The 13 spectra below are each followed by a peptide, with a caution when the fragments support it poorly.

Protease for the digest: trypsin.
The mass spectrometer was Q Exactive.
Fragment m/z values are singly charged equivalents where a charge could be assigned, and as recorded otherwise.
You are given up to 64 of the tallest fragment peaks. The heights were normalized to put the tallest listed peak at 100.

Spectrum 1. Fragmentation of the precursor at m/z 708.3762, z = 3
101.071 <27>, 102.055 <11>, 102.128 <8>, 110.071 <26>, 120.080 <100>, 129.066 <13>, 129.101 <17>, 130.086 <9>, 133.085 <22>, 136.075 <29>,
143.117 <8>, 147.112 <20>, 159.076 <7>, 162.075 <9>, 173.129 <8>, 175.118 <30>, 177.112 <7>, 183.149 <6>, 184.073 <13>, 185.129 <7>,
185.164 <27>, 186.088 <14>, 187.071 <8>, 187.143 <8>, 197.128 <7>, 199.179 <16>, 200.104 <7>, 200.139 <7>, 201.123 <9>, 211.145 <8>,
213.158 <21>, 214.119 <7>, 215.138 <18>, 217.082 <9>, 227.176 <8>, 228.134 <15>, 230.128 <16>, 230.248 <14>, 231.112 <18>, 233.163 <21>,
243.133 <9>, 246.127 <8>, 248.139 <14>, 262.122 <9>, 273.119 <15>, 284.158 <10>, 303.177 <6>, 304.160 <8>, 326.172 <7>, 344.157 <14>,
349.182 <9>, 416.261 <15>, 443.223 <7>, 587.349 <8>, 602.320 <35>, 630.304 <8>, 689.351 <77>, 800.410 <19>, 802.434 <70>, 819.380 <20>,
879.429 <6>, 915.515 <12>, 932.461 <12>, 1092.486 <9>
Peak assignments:
m/z 175.118: y1
m/z 303.177: y3
m/z 416.261: y4
m/z 602.320: y6
m/z 689.351: y7
m/z 802.434: y8
m/z 915.515: y9
m/z 273.119: b3
m/z 344.157: b4
m/z 443.223: b5
m/z 101.071: immonium Q
m/z 102.055: immonium E
m/z 120.080: immonium F
m/z 136.075: immonium Y
Sequence: GSQAVIDYLNFLISGELGAR, 0.99
Cleavages seen: 10 of 19
Measured neutral mass: 2122.107 Da

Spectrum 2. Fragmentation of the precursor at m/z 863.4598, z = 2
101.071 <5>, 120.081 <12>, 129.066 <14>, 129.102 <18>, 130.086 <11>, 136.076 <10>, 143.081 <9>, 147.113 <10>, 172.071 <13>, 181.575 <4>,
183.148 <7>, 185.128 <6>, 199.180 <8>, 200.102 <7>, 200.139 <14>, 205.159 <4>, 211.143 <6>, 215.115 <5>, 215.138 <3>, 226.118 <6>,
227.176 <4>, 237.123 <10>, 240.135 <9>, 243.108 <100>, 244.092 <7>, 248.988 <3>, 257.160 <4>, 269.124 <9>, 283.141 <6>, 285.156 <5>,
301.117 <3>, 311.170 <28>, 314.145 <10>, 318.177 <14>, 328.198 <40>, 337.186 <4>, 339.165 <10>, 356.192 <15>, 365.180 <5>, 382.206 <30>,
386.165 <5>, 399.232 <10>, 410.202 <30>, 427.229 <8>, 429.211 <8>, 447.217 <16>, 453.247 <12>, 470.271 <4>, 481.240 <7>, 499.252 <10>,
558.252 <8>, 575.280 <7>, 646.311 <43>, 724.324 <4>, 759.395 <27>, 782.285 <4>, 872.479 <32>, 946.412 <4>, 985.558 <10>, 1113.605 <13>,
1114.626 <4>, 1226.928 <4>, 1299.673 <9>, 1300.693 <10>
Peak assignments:
m/z 147.113: y1
m/z 318.177: y3
m/z 447.217: y4
m/z 575.280: y5
m/z 646.311: y6
m/z 759.395: y7
m/z 872.479: y8
m/z 985.558: y9
m/z 1113.605: y11
m/z 1299.673: y13
m/z 129.066: b2
m/z 243.108: b3
m/z 356.192: b4
m/z 427.229: b5
m/z 129.102: y1-H2O
m/z 130.086: y1-NH3
m/z 429.211: y4-H2O
m/z 558.252: y5-NH3
m/z 339.165: b4-NH3
m/z 410.202: b5-NH3
m/z 481.240: b6-NH3
m/z 724.324: b9-NH3
m/z 101.071: a2
m/z 215.115: a3
m/z 328.198: a4
m/z 399.232: a5
m/z 143.081: int(AA)
m/z 172.071: int(GN)
m/z 185.128: int(IA)
m/z 199.180: int(II-CO)
m/z 200.102: int(AQ)
m/z 227.176: int(II)
m/z 244.092: int(ADG)
m/z 285.156: int(GNI)
m/z 386.165: int(AQEG)
Sequence: AGNIAADGAIIIAQEGNK, 0.99
Cleavages seen: 13 of 17
Measured neutral mass: 1724.905 Da

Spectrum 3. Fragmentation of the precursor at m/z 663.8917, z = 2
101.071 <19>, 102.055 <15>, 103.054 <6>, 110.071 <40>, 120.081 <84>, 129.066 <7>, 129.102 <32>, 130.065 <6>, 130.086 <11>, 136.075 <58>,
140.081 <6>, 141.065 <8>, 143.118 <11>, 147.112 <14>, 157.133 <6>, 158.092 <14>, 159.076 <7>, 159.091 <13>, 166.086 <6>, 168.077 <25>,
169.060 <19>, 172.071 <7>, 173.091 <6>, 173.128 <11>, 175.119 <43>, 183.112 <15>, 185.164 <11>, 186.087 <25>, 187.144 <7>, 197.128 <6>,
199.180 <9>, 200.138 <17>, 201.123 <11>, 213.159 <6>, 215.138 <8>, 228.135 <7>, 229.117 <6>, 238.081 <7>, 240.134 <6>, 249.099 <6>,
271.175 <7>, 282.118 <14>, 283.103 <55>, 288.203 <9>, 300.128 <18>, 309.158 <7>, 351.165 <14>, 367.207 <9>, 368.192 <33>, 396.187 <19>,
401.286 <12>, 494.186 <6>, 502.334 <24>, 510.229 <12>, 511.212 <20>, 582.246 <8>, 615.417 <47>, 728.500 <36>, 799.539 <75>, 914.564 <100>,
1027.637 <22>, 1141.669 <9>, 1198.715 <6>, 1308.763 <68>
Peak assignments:
m/z 175.119: y1
m/z 288.203: y2
m/z 401.286: y3
m/z 502.334: y4
m/z 615.417: y5
m/z 728.500: y6
m/z 799.539: y7
m/z 914.564: y8
m/z 1198.715: y11
m/z 186.087: b2
m/z 300.128: b3
m/z 271.175: y2-NH3
m/z 168.077: b2-H2O
m/z 169.060: b2-NH3
m/z 282.118: b3-H2O
m/z 283.103: b3-NH3
m/z 396.187: b4-NH3
m/z 510.229: b5-H2O
m/z 511.212: b5-NH3
m/z 582.246: b6-NH3
m/z 101.071: a1
m/z 158.092: a2
m/z 172.071: int(GN)
m/z 187.144: int(LT-CO)
m/z 197.128: int(LT-H2O)
m/z 200.138: int(NI-CO)
m/z 201.123: int(ID-CO)
m/z 215.138: int(LT)
m/z 228.135: int(NI)
m/z 229.117: int(ID)
Sequence: QGNIDALLTLIR, 0.99
Cleavages seen: 11 of 11
Measured neutral mass: 1325.769 Da

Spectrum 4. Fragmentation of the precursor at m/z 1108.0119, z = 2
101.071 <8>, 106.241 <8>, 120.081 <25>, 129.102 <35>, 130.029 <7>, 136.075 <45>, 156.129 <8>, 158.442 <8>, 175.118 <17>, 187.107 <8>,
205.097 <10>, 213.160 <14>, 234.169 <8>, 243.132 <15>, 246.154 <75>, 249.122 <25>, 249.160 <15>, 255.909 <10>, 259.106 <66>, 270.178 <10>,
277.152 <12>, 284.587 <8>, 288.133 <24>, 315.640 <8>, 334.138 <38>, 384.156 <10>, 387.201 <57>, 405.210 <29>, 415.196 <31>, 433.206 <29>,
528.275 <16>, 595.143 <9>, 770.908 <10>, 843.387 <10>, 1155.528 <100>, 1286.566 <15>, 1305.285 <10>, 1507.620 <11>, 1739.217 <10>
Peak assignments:
m/z 175.118: y1
m/z 246.154: y2
m/z 843.387: y7
m/z 1155.528: y10
m/z 1286.566: y11
m/z 334.138: b3
m/z 433.206: b4
m/z 259.106: b2-H2O
m/z 415.196: b4-H2O
m/z 528.275: b5-H2O
m/z 249.122: a2
m/z 405.210: a4
m/z 205.097: int(FG)
m/z 213.160: int(VI)
m/z 249.160: int(IY-CO)
m/z 270.178: int(GVI)
m/z 277.152: int(IY)
m/z 101.071: immonium Q
m/z 120.081: immonium F
m/z 136.075: immonium Y
Sequence: EFGVIYGYMPSQTSFFDAR, 0.90
Cleavages seen: 7 of 18
Measured neutral mass: 2214.009 Da

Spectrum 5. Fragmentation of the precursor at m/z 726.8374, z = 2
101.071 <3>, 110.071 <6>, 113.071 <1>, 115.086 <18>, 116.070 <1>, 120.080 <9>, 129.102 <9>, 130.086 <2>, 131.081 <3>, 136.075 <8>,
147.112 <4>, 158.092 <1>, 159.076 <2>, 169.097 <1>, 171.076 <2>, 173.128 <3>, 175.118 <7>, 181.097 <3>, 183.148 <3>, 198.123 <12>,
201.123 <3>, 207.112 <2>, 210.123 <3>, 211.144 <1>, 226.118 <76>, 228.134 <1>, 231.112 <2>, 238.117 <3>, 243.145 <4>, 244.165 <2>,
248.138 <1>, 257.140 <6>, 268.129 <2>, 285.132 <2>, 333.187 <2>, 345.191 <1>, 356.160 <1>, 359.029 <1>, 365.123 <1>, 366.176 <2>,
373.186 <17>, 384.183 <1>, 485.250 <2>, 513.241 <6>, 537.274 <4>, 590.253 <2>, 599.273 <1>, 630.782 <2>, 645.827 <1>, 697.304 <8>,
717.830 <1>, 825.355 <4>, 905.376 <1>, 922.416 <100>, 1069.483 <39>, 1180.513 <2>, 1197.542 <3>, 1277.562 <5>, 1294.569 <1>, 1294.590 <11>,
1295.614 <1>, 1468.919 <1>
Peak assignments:
m/z 175.118: y1
m/z 333.187: y3
m/z 537.274: y5
m/z 697.304: y6
m/z 825.355: y7
m/z 922.416: y8
m/z 1069.483: y9
m/z 1197.542: y10
m/z 599.273: y10++
m/z 1294.590: y11
m/z 159.076: b2
m/z 384.183: b4
m/z 158.092: y1-NH3
m/z 1180.513: y10-NH3
m/z 1277.562: y11-NH3
m/z 238.117: b3-H2O
m/z 366.176: b4-H2O
m/z 513.241: b5-H2O
m/z 131.081: a2
m/z 228.134: a3
m/z 717.830: precursor-H2O++
m/z 198.123: int(PQ-CO)
m/z 226.118: int(PQ)
m/z 365.123: int(C[Carbamidomethyl]GF)
m/z 373.186: int(PQF)
m/z 101.071: immonium Q
m/z 120.080: immonium F
Sequence: GTPQFPQC[Carbamidomethyl]GFSAR, 0.99
Cleavages seen: 9 of 12
Measured neutral mass: 1451.660 Da

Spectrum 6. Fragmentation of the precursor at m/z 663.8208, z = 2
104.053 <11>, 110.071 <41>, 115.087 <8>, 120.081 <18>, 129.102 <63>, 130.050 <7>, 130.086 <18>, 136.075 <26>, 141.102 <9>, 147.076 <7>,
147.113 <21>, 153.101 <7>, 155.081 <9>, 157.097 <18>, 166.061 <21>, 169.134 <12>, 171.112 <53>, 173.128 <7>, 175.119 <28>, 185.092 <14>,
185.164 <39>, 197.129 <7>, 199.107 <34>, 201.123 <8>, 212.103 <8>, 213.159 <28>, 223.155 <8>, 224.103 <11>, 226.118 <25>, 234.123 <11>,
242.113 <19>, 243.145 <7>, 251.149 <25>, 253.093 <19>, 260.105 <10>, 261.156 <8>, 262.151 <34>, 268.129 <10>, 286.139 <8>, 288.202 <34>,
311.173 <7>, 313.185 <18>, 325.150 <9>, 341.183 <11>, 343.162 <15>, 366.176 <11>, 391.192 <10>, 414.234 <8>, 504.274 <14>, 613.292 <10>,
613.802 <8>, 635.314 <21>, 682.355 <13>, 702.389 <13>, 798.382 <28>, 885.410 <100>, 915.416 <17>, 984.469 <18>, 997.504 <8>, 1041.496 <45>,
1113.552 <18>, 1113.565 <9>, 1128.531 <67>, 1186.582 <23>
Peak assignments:
m/z 175.119: y1
m/z 262.151: y2
m/z 391.192: y3
m/z 504.274: y4
m/z 635.314: y5
m/z 798.382: y6
m/z 885.410: y7
m/z 984.469: y8
m/z 1041.496: y9
m/z 1128.531: y10
m/z 613.292: y11++
m/z 199.107: b2
m/z 286.139: b3
m/z 343.162: b4
m/z 268.129: b3-H2O
m/z 325.150: b4-H2O
m/z 171.112: a2
m/z 129.102: int(GV-CO)
m/z 157.097: int(GV)
m/z 185.092: int(PS)
m/z 224.103: int(PSG-H2O)
m/z 242.113: int(PSG)
m/z 341.183: int(PSGV)
m/z 104.053: immonium M
m/z 136.075: immonium Y
Sequence: TPSGVSYMLESR, 0.99
Cleavages seen: 11 of 11
Measured neutral mass: 1325.627 Da

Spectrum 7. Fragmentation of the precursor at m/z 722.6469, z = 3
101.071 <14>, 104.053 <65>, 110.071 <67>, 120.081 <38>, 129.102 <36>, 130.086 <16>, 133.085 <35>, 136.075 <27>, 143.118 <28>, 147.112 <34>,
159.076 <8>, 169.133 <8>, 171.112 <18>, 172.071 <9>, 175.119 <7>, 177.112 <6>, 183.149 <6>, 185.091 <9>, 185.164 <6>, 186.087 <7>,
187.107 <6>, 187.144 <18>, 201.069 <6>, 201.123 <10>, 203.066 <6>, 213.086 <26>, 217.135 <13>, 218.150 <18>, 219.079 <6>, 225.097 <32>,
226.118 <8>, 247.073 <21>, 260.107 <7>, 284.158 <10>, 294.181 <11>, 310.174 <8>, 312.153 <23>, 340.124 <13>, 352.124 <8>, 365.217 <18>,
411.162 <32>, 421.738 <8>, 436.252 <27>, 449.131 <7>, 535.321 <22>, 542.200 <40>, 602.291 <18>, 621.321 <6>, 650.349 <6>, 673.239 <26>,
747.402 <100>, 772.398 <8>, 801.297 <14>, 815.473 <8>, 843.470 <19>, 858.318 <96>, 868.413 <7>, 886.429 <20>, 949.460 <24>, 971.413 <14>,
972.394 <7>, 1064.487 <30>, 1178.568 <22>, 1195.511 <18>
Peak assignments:
m/z 147.112: y1
m/z 218.150: y2
m/z 365.217: y3
m/z 436.252: y4
m/z 535.321: y5
m/z 650.349: y6
m/z 747.402: y7
m/z 949.460: y9
m/z 1064.487: y10
m/z 225.097: b2
m/z 340.124: b3
m/z 411.162: b4
m/z 542.200: b5
m/z 673.239: b6
m/z 801.297: b7
m/z 858.318: b8
m/z 971.413: b9
m/z 129.102: y1-H2O
m/z 130.086: y1-NH3
m/z 201.123: y2-NH3
m/z 143.118: int(GI-CO)
m/z 171.112: int(GI)
m/z 185.091: int(DP-CO)
m/z 186.087: int(QG)
m/z 203.066: int(DS)
m/z 213.086: int(DP)
m/z 219.079: int(MD-CO)
m/z 247.073: int(MD)
m/z 260.107: int(MQ)
m/z 312.153: int(PDV)
m/z 449.131: int(MDSD)
m/z 101.071: immonium Q
m/z 104.053: immonium M
m/z 110.071: immonium H
m/z 120.081: immonium F
Sequence: SHDAMMQGIMDSDPDVAFAK, 0.99
Cleavages seen: 17 of 19
Measured neutral mass: 2164.919 Da

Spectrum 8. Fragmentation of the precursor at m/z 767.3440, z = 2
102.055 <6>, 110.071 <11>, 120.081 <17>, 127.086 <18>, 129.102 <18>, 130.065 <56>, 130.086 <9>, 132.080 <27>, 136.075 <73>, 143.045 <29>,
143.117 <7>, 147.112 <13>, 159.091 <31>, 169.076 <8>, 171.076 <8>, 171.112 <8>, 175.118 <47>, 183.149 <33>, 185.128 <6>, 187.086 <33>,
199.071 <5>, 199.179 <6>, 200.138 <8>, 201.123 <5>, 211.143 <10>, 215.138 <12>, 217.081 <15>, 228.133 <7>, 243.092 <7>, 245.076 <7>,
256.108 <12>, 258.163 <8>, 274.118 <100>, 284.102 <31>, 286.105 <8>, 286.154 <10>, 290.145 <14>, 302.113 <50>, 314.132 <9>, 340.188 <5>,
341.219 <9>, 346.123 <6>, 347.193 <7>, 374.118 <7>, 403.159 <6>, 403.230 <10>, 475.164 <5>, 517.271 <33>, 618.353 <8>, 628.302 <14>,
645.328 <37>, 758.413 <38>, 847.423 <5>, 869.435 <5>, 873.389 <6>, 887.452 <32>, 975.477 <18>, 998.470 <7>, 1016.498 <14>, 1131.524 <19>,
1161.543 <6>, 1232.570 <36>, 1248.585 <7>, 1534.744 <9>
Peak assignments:
m/z 175.118: y1
m/z 290.145: y2
m/z 403.230: y3
m/z 517.271: y4
m/z 645.328: y5
m/z 758.413: y6
m/z 887.452: y7
m/z 1016.498: y8
m/z 1131.524: y9
m/z 1232.570: y10
m/z 302.113: b2
m/z 403.159: b3
m/z 628.302: y5-NH3
m/z 284.102: b2-H2O
m/z 274.118: a2
m/z 199.071: int(TD-H2O)
m/z 200.138: int(NL-CO)
m/z 217.081: int(TD)
m/z 228.133: int(NL)
m/z 245.076: int(DE)
m/z 346.123: int(TDE)
m/z 374.118: int(DEE)
m/z 475.164: int(TDEE)
m/z 102.055: immonium E
m/z 159.091: immonium W
Sequence: DWTDEEIQNLDR, 0.99
Cleavages seen: 10 of 11
Measured neutral mass: 1532.673 Da

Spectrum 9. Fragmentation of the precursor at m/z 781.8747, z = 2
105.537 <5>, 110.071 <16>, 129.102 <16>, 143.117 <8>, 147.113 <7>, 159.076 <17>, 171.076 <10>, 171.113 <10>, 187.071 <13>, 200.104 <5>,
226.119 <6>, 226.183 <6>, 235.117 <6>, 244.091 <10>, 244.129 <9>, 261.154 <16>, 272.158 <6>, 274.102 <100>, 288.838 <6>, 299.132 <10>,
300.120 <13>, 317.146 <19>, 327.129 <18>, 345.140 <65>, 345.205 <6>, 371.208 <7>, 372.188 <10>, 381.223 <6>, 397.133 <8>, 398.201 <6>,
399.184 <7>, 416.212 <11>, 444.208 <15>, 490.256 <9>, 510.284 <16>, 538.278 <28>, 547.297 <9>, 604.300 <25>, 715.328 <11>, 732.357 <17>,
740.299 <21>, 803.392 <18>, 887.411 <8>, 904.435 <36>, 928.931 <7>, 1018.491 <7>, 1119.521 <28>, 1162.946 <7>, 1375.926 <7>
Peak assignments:
m/z 147.113: y1
m/z 261.154: y2
m/z 490.256: y4
m/z 604.300: y5
m/z 732.357: y6
m/z 803.392: y7
m/z 904.435: y8
m/z 1018.491: y9
m/z 1119.521: y10
m/z 159.076: b2
m/z 274.102: b3
m/z 345.140: b4
m/z 444.208: b5
m/z 129.102: y1-H2O
m/z 244.129: y2-NH3
m/z 372.188: y3-NH3
m/z 715.328: y6-NH3
m/z 887.411: y8-NH3
m/z 327.129: b4-H2O
m/z 317.146: a4
m/z 416.212: a5
m/z 143.117: int(AV-CO)
m/z 171.113: int(AV)
m/z 187.071: int(DA)
m/z 244.091: int(GDA)
m/z 272.158: int(AVT)
Sequence: TGDAVTNTAQNTQNK, 0.99
Cleavages seen: 12 of 14
Measured neutral mass: 1561.735 Da

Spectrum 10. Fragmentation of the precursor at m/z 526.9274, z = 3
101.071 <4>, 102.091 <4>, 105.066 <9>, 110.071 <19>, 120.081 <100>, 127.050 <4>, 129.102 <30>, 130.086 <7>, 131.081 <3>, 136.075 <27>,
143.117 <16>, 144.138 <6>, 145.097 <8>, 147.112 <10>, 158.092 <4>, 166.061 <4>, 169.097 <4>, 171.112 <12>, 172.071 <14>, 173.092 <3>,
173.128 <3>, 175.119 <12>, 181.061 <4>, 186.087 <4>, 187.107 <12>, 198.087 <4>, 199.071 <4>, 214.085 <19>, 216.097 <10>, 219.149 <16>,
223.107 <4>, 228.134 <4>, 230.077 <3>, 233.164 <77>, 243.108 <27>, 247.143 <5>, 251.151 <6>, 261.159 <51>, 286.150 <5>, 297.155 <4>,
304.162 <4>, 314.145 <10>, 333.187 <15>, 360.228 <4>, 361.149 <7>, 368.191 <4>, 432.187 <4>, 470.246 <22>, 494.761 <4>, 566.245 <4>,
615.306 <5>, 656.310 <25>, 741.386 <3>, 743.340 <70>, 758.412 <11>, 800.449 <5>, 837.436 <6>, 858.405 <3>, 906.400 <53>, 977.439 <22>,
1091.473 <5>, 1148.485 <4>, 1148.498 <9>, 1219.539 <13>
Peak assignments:
m/z 175.119: y1
m/z 333.187: y3
m/z 470.246: y4
m/z 656.310: y6
m/z 743.340: y7
m/z 906.400: y8
m/z 977.439: y9
m/z 1091.473: y10
m/z 1148.498: y11
m/z 1219.539: y12
m/z 261.159: b2
m/z 360.228: b3
m/z 158.092: y1-NH3
m/z 566.245: y11-NH3++
m/z 233.164: a2
m/z 143.117: int(VA-CO)
m/z 171.112: int(VA)
m/z 172.071: int(GN)
m/z 186.087: int(NA)
m/z 219.149: int(FV-CO)
m/z 228.134: int(VAG)
m/z 243.108: int(AGN)
m/z 247.143: int(FV)
m/z 314.145: int(AGNA)
m/z 110.071: immonium H
m/z 120.081: immonium F
m/z 136.075: immonium Y
Sequence: LFVAGNAYSGEHGTR, 0.99
Cleavages seen: 11 of 14
Measured neutral mass: 1577.760 Da

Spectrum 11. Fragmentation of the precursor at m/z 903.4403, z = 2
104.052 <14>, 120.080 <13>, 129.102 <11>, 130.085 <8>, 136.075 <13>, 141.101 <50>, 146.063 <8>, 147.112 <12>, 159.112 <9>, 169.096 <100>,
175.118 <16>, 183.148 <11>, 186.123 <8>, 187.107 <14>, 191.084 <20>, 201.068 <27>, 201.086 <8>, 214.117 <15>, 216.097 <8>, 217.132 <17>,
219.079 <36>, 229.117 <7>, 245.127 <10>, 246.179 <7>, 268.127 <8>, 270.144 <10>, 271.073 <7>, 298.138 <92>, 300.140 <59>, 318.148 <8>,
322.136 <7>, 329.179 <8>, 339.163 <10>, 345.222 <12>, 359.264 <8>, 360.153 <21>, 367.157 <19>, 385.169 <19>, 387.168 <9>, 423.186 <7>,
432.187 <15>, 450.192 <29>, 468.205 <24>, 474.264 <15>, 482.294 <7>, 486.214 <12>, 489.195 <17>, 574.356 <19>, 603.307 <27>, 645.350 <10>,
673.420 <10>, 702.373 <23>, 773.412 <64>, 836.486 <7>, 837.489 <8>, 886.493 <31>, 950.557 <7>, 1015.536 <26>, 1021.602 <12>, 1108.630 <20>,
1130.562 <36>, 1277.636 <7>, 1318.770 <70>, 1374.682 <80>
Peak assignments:
m/z 175.118: y1
m/z 345.222: y3
m/z 474.264: y4
m/z 603.307: y5
m/z 702.373: y6
m/z 773.412: y7
m/z 886.493: y8
m/z 1015.536: y9
m/z 1130.562: y10
m/z 1277.636: y11
m/z 1374.682: y12
m/z 219.079: b2
m/z 318.148: b3
m/z 432.187: b4
m/z 201.068: b2-H2O
m/z 191.084: a2
m/z 360.153: int(PFD)
m/z 489.195: int(PFDE)
m/z 104.052: immonium M
m/z 120.080: immonium F
Sequence: MSVNPFDEIAVEEAVR, 0.99
Cleavages seen: 13 of 15
Measured neutral mass: 1804.866 Da

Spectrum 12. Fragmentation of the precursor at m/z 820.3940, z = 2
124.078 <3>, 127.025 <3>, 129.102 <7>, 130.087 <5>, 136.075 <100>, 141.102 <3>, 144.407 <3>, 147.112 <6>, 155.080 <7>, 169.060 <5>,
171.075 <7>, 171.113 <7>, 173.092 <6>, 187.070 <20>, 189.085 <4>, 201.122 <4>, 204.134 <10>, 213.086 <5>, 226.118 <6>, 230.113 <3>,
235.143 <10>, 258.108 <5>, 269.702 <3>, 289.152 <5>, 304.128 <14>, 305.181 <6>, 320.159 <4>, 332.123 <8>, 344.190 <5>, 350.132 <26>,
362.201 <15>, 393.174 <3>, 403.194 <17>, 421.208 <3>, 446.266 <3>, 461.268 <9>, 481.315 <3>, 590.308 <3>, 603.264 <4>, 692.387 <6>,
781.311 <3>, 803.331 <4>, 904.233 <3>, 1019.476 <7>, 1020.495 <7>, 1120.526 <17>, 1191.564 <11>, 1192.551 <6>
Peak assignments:
m/z 147.112: y1
m/z 204.134: y2
m/z 305.181: y3
m/z 362.201: y4
m/z 461.268: y5
m/z 590.308: y6
m/z 1019.476: y10
m/z 1120.526: y11
m/z 1191.564: y12
m/z 187.070: b2
m/z 350.132: b3
m/z 129.102: y1-H2O
m/z 130.087: y1-NH3
m/z 344.190: y4-H2O
m/z 169.060: b2-H2O
m/z 332.123: b3-H2O
m/z 603.264: b6-H2O
m/z 155.080: int(AT-H2O)
m/z 171.113: int(VA)
m/z 173.092: int(AT)
m/z 230.113: int(TQ)
m/z 258.108: int(QE)
m/z 320.159: int(GYV)
m/z 136.075: immonium Y
Sequence: EGYVATAETQEVGTGK, 0.99
Cleavages seen: 11 of 15
Measured neutral mass: 1638.773 Da

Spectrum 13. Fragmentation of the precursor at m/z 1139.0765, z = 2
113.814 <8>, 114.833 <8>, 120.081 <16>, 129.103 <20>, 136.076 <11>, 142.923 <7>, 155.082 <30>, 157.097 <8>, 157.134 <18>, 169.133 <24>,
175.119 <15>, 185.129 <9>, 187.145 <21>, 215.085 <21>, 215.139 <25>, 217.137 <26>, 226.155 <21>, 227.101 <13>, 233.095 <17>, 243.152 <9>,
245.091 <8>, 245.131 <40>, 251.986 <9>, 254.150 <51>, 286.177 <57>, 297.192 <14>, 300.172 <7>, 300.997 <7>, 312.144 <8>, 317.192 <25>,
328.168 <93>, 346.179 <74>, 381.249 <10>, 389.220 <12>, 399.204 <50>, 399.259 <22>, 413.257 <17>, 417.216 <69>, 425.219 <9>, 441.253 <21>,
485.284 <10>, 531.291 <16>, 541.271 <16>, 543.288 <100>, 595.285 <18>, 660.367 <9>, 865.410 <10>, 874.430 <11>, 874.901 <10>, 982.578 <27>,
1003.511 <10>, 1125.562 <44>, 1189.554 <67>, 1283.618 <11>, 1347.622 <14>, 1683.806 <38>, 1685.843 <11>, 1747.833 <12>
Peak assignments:
m/z 175.119: y1
m/z 317.192: y3
m/z 543.288: y5
m/z 1189.554: y11
m/z 595.285: y11++
m/z 1347.622: y13
m/z 1747.833: y17
m/z 874.430: y17++
m/z 245.131: b2
m/z 346.179: b3
m/z 300.172: y3-NH3
m/z 1125.562: y11-CH4SO
m/z 865.410: y17-H2O++
m/z 328.168: b3-H2O
m/z 441.253: b4-H2O
m/z 217.137: a2
m/z 129.103: int(GV-CO)
m/z 155.082: int(PG)
m/z 157.097: int(GV)
m/z 157.134: int(IA-CO)
m/z 185.129: int(IA)
m/z 187.145: int(TI-CO)
m/z 215.085: int(MT-H2O)
m/z 215.139: int(TI)
m/z 227.101: int(PE)
m/z 233.095: int(MT)
m/z 254.150: int(PGV)
m/z 286.177: int(TIA)
m/z 417.216: int(MTIA)
m/z 120.081: immonium F
Sequence: IMTIAPGVFGTPMM[Oxidation]ASLPEAAR, 0.50; IMTIAPGVFGTPM[Oxidation]MASLPEAAR, 0.40
Measured neutral mass: 2276.138 Da